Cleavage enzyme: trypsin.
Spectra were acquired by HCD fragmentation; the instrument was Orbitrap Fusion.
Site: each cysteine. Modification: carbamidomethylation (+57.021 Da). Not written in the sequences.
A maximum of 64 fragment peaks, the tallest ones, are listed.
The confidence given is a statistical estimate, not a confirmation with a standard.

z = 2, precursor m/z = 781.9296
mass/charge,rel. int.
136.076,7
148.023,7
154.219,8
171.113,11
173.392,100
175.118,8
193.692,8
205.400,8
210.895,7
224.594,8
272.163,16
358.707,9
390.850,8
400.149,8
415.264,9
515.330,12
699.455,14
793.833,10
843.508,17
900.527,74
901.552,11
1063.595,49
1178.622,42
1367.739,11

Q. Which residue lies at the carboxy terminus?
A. Arginine, i.e. R.

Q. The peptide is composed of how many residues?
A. A total of 15 residues.

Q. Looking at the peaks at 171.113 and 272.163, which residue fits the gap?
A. Observed difference: 101.050. Matching residue: threonine (T). Residue mass: 101.048.

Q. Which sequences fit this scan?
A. GLTLDYGGSALLVQR
How sure: 0.99
Runners-up: none close

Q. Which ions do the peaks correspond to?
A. 136.076 [Y immonium], 171.113 [b2+], 175.118 [y1+], 272.163 [b3+], 515.330 [y4+], 699.455 [y6+], 843.508 [y8+], 900.527 [y9+], 1063.595 [y10+], 1178.622 [y11+]

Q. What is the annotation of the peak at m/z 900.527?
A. The ion y9+ accounts for m/z 900.527: the last 9 residues (GGSALLVQR), charge 1+.